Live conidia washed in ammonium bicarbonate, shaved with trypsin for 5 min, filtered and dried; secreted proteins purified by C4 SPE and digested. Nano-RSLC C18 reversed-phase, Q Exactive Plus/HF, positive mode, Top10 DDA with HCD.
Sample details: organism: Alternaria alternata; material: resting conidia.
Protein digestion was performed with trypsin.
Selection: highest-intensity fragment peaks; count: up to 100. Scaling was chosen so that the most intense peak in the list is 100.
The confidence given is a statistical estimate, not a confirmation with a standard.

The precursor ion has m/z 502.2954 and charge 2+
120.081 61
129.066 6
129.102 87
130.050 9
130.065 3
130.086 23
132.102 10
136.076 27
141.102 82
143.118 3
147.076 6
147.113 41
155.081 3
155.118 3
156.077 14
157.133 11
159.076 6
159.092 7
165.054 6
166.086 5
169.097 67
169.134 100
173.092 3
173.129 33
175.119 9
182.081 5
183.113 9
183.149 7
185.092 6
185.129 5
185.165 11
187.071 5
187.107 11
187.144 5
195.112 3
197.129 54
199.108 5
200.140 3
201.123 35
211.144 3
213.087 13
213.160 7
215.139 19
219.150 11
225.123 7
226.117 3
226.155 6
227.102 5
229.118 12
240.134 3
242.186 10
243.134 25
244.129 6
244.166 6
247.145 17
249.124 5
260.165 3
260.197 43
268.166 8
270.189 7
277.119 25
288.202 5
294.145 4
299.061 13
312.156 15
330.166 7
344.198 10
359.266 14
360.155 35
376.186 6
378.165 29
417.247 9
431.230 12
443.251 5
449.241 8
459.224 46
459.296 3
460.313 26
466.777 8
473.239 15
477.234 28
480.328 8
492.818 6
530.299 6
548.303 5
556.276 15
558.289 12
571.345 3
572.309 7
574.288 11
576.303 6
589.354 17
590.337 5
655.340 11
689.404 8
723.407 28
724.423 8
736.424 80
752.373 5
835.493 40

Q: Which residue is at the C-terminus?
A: The residue is lysine (K).

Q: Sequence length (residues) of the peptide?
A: Residues: 9.

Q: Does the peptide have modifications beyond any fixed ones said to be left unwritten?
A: Negative.

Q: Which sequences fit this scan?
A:
#1 APVFETVIK | 99%

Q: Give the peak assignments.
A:
mz,ion
147.11,y1
260.20,y2
359.27,y3
460.31,y4
589.35,y5
736.42,y6
835.49,y7
466.78,y8(2+)
169.10,b2
268.17,b3
129.10,y1-H2O
130.09,y1-NH3
242.19,y2-H2O
571.35,y5-H2O
141.10,a2
312.16,int. ETV-H2O
330.17,int. ETV
344.20,int. PVF
360.16,int. FET-H2O
376.19,int. VFE
378.17,int. FET
443.25,int. ETVI
473.24,int. PVFE
477.23,int. VFET
574.29,int. PVFET
120.08,immonium F

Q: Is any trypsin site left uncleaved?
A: None present.

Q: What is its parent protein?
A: alcohol dehydrogenase (AA0117_g6500, A0A177DK14, Alternaria alternata), residues 283 to 291.

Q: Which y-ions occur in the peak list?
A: y1, y2, y3, y4, y5, y6, y7 and y8.

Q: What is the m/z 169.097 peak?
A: m/z 169.097 corresponds to b2, i.e. the first 2 residues (AP), charge 1+.